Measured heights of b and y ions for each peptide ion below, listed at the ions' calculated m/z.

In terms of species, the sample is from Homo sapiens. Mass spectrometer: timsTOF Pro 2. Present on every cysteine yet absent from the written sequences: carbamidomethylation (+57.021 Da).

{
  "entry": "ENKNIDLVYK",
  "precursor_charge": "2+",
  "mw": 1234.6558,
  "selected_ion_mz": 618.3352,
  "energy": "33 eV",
  "peak_mz": [244.093, 310.176, 409.245, 486.231, 637.356, 714.342, 750.440, 827.426, 864.483],
  "I": [754, 1000, 763, 263, 518, 509, 219, 438, 219],
  "assignment": ["b2+", "y2+", "y3+", "b4+", "y5+", "b6+", "y6+", "b7+", "y7+"]
}

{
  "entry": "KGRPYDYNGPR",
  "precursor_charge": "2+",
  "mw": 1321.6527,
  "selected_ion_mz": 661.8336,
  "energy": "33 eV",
  "peak_mz": [342.225, 606.299, 717.368, 981.442, 994.474],
  "I": [767, 1000, 311, 344, 444],
  "assignment": ["b3+", "y5+", "b6+", "y8+", "b8+"]
}

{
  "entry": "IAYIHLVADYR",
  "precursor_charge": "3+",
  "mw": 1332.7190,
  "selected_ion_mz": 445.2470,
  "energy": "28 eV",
  "peak_mz": [338.182, 437.233, 453.209, 598.335, 623.315, 736.399, 873.458, 986.542],
  "I": [973, 1000, 640, 547, 307, 947, 773, 160],
  "assignment": ["y2+", "y7++", "y3+", "b5+", "y5+", "y6+", "y7+", "y8+"]
}

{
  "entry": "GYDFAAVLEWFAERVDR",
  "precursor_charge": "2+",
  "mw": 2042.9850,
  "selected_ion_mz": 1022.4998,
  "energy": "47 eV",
  "peak_mz": [290.146, 545.315, 625.262, 724.330, 745.395, 966.457, 1078.543],
  "I": [357, 112, 1000, 418, 265, 245, 112],
  "assignment": ["y2+", "y4+", "b6+", "b7+", "y6+", "b9+", "y8+"]
}

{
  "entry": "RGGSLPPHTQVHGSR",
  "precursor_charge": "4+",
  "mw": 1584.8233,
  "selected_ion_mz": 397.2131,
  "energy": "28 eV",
  "peak_mz": [284.664, 358.183, 452.243, 456.231, 471.267, 555.300, 568.320, 784.406, 921.465],
  "I": [194, 629, 387, 1000, 339, 726, 436, 532, 161],
  "assignment": ["b6++", "b4+", "b9++", "y4+", "b5+", "y5+", "b6+", "y7+", "y8+"]
}

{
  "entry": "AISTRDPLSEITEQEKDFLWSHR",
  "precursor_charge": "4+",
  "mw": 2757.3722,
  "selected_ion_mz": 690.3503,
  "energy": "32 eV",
  "peak_mz": [322.672, 585.289, 644.336, 673.336, 737.857, 741.389, 788.381, 845.442, 854.473, 909.444, 952.961, 957.476, 960.469, 1070.548, 1217.606],
  "I": [897, 141, 385, 500, 295, 128, 295, 961, 461, 846, 615, 654, 1000, 321, 282],
  "assignment": ["b6++", "y4+", "b6+", "y10++", "y11++", "b7+", "y12++", "y6+", "b8+", "y14++", "y15++", "b17++", "y7+", "b10+", "y9+"]
}

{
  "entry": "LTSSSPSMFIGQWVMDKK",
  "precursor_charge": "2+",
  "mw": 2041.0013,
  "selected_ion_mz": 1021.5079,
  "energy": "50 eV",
  "peak_mz": [275.208, 389.203, 390.235, 476.235, 521.275, 573.288, 620.344, 660.320, 791.360, 806.423, 934.482, 991.503, 1104.587, 1251.655, 1382.696, 1469.728, 1566.781, 1653.813],
  "I": [670, 420, 455, 455, 545, 398, 977, 443, 227, 1000, 295, 716, 545, 443, 602, 125, 341, 114],
  "assignment": ["y2+", "b4+", "y3+", "b5+", "y4+", "b6+", "y5+", "b7+", "b8+", "y6+", "y7+", "y8+", "y9+", "y10+", "y11+", "y12+", "y13+", "y14+"]
}

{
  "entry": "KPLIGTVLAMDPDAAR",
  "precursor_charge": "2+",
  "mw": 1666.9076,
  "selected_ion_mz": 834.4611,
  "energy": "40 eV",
  "peak_mz": [226.155, 317.193, 339.239, 452.323, 509.345, 529.273, 610.392, 644.300, 709.461, 775.340, 822.545, 846.377, 893.582, 959.461, 1058.530, 1139.649, 1159.578, 1216.599, 1329.683, 1442.767, 1539.820],
  "I": [1000, 115, 208, 865, 104, 740, 115, 250, 354, 583, 406, 521, 219, 375, 115, 688, 229, 250, 500, 115, 271],
  "assignment": ["b2+", "y3+", "b3+", "b4+", "b5+", "y5+", "b6+", "y6+", "b7+", "y7+", "b8+", "y8+", "b9+", "y9+", "y10+", "b11+", "y11+", "y12+", "y13+", "y14+", "y15+"]
}

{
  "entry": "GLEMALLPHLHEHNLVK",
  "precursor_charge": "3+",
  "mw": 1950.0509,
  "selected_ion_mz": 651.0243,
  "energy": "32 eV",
  "peak_mz": [563.809, 610.367, 612.336, 668.878, 671.353, 725.420, 739.410, 1223.664],
  "I": [869, 935, 705, 688, 1000, 853, 459, 426],
  "assignment": ["y9++", "y5+", "y10++", "y11++", "b12++", "y12++", "y6+", "y10+"]
}

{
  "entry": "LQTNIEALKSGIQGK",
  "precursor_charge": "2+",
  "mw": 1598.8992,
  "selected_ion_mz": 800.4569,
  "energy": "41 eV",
  "peak_mz": [332.193, 457.241, 502.298, 570.325, 589.330, 717.425, 830.509, 901.547, 1030.589, 1143.673, 1257.716, 1268.721, 1358.764],
  "I": [361, 853, 606, 902, 197, 1000, 361, 656, 574, 754, 590, 410, 738],
  "assignment": ["y3+", "b4+", "y5+", "b5+", "y6+", "y7+", "y8+", "y9+", "y10+", "y11+", "y12+", "b12+", "y13+"]
}

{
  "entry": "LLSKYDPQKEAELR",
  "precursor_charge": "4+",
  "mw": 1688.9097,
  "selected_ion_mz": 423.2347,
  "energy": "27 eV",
  "peak_mz": [288.203, 417.246, 473.256, 485.769, 488.283, 617.325, 745.420, 970.532],
  "I": [463, 400, 516, 1000, 263, 463, 305, 274],
  "assignment": ["y2+", "y3+", "b8++", "y8++", "y4+", "y5+", "y6+", "y8+"]
}

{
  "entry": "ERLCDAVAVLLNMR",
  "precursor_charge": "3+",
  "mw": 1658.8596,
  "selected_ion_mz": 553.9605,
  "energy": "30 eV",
  "peak_mz": [286.151, 420.202, 422.703, 533.286, 646.370, 674.293, 745.330, 745.439, 816.476, 844.398, 915.435, 915.544, 1014.504, 1127.588],
  "I": [410, 372, 526, 1000, 974, 628, 474, 346, 321, 846, 833, 269, 256, 449],
  "assignment": ["b2+", "y3+", "b7++", "y4+", "y5+", "b5+", "b6+", "y6+", "y7+", "b7+", "b8+", "y8+", "b9+", "b10+"]
}

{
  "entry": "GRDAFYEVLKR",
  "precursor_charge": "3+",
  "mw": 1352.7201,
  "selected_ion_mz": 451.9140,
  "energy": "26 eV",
  "peak_mz": [303.214, 400.194, 416.298, 547.262, 644.409, 710.326, 839.368],
  "I": [167, 955, 1000, 621, 167, 439, 530],
  "assignment": ["y2+", "b4+", "y3+", "b5+", "y5+", "b6+", "b7+"]
}

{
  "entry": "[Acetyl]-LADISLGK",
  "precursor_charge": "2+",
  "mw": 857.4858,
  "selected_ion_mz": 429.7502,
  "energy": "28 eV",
  "peak_mz": [204.134, 317.218, 404.250, 517.334, 632.361, 712.388],
  "I": [477, 955, 1000, 409, 511, 534],
  "assignment": ["y2+", "y3+", "y4+", "y5+", "y6+", "b7+"]
}